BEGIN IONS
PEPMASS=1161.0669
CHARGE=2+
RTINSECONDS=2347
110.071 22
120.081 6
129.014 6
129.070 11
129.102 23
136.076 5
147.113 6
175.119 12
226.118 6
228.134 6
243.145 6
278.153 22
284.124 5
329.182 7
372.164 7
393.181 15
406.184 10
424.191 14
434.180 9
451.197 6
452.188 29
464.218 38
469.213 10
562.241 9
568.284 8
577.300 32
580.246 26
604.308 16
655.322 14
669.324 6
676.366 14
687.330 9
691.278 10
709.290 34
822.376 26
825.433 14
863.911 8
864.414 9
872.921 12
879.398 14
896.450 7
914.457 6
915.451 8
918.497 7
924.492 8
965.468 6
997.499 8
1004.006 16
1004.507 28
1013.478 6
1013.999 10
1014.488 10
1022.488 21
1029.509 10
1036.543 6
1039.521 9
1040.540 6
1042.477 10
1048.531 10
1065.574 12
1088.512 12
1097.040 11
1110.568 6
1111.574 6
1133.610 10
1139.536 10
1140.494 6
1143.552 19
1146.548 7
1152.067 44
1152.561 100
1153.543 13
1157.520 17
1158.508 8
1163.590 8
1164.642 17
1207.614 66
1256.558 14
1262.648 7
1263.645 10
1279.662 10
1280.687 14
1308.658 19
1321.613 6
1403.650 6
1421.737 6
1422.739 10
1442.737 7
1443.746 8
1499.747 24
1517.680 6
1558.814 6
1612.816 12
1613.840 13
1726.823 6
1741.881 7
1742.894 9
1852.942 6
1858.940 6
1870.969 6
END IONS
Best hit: ENAHQELGYDVFNKVIADMK [near certain, 99%]
Formula: C102H157N27O33S
Labelled peaks:
imm H	110.071
imm F	120.081
y1-H2O	129.102
imm Y	136.076
y1	147.113
internal NK	243.145
y2	278.153
y3	393.181
a4	424.191
b4-H2O	434.180
b4	452.188
y4	464.218
b5-H2O	562.241
y5	577.300
b5	580.246
y6	676.366
b6-H2O	691.278
b6	709.290
b7	822.376
b15-H2O++	863.911
b15-NH3++	864.414
b15++	872.921
b8	879.398
y8	918.497
y17++	1004.006
y17++ iso1	1004.507
b18-H2O++	1013.478
b18++	1022.488
y18++	1039.521
b9	1042.477
y9-NH3	1048.531
y9	1065.574
p-H2O++	1152.067
p-NH3++	1152.561
y10	1164.642
b11	1256.558
y11-NH3	1262.648
y11-NH3 iso1	1263.645
y11	1279.662
y12	1442.737
y12 iso1	1443.746
y13	1499.747
b13	1517.680
y14	1612.816
b15-H2O	1726.823
y15	1741.881
y15 iso1	1742.894
y16-NH3	1852.942
Further peaks fit a co-eluting peptide: VQTPSGGSTVTPNGEIYDGQALTPGEVGISYVMR, charge 3, m/z 1160.90; its peaks: y1 175.119, b2 228.134, b3 329.182, y5 655.322, y7 825.433, b10 914.457, y8 924.492, y11 1207.614, y12 1308.658, y13 1421.737

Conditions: In terms of species, the sample is from Akkermansia muciniphila ATCC BAA-835. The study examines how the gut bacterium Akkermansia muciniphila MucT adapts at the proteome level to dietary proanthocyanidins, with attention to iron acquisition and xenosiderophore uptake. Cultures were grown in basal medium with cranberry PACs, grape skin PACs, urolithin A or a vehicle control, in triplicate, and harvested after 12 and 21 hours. Experimental condition: strain: MucT (ATCC BAA-835); material: cells; medium: basal medium; treatment: vehicle control; time: 21 h. Digest: trypsin. The measurements used Orbitrap Exploris 480 as the mass spectrometer and HCD for fragmentation.